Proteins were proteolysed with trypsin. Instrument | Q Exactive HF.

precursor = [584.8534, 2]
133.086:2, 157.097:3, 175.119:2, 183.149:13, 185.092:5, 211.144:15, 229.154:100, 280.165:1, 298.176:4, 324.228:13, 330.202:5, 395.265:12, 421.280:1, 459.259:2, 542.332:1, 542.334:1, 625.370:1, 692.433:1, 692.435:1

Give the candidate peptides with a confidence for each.
SPIPLLAFTPL (confident, 99%)

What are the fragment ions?
157.097 is a2; 185.092 is b2; 211.144 is y2-H2O; 229.154 is y2; 280.165 is b3-H2O; 298.176 is b3; 324.228 is int(IPL); 330.202 is y3; 395.265 is int(PLLA); 421.280 is int(PIPL); 459.259 is y4-H2O; 542.334 is int(PLLAF); 692.435 is b7